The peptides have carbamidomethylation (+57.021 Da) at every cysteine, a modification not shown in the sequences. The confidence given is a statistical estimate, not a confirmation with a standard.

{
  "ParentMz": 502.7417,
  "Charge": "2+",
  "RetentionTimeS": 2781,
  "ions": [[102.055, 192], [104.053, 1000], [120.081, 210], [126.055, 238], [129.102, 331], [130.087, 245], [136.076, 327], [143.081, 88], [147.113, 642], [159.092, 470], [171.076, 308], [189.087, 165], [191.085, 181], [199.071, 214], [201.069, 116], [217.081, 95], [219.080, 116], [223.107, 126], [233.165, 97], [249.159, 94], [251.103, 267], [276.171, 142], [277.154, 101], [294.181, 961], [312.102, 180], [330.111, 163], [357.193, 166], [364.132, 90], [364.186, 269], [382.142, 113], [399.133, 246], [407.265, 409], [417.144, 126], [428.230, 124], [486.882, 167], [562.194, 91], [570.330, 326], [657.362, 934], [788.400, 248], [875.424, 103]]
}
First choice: ESMSYLFK - 99%
Molecular formula: C46H69N9O14S; Theoretical neutral mass: 1003.4685 Da; Share of listed intensity explained: 78%; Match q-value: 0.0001
Fragment annotation: 104.05 is immonium M; 294.18 is y_2; 657.36 is y_5; 147.11 is y_1; 407.27 is y_3; 129.10 is y_1-H2O; 136.08 is immonium Y; 570.33 is y_4; 364.19 is internal SYL; 251.10 is internal SY; 788.40 is y_6; 130.09 is y_1-NH3; 199.07 is b_2-H2O; 120.08 is immonium F; 102.06 is a_1; 191.09 is internal SM-CO; 189.09 is a_2; 330.11 is b_3-H2O; 276.17 is y_2-H2O; 223.11 is internal SY-CO; 417.14 is b_4-H2O; 201.07 is internal SM-H2O; 219.08 is internal SM; 382.14 is internal MSY; 875.42 is y_7; 277.15 is y_2-NH3; 217.08 is b_2; 364.13 is internal MSY-H2O

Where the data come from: Proteins were subjected to digestion with trypsin. The instrument was Q Exactive, and the fragmentation method was HCD.